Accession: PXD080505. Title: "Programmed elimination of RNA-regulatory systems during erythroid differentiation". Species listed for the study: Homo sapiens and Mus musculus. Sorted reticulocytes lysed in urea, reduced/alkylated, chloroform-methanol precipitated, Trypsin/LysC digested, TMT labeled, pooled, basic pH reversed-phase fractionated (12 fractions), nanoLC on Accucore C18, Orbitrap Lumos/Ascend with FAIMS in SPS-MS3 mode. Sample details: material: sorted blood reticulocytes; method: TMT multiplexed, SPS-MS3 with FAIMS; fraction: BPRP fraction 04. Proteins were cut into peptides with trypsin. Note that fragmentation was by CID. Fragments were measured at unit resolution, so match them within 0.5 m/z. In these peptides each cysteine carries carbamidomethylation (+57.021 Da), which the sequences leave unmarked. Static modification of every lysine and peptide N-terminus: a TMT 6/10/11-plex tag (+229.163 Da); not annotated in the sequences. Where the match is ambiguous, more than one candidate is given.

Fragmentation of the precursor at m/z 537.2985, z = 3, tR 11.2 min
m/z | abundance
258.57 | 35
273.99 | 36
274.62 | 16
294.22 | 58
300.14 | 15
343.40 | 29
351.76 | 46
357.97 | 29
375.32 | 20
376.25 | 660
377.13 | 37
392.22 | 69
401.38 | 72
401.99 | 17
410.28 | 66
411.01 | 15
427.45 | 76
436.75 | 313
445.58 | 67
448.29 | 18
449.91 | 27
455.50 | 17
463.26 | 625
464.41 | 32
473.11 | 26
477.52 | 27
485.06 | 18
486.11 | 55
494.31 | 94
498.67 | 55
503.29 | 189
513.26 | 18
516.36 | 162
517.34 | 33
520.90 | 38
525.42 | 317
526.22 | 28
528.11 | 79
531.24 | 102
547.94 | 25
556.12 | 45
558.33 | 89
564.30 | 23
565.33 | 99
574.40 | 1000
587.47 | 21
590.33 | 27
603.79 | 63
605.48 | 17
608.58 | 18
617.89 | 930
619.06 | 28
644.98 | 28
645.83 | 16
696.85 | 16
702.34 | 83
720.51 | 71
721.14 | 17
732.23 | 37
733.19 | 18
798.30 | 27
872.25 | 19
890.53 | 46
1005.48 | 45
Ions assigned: 343.40 -> b1+ | 376.25 -> y1+ | 377.13 -> y1+ 13C | 410.28 -> b7++ | 436.75 -> b8-H2O++ | 463.26 -> y2+ | 464.41 -> y2+ 13C | 494.31 -> b9-H2O++ | 503.29 -> b9++ | 516.36 -> y3-H2O+ | 531.24 -> prec-H2O+++ | 558.33 -> b4+ | 565.33 -> b11-H2O++ | 574.40 -> b11++ | 617.89 -> b12++ | 702.34 -> y5-H2O+ | 720.51 -> y5+ | 890.53 -> b8+ | 1005.48 -> b9+
Plausible peptides:
#1 IGSASSSADAASK	near certain
PTMs: only the fixed ones | Matched intensity: 72% | Species: Mus musculus | Residues the ladder does not order: G2-A4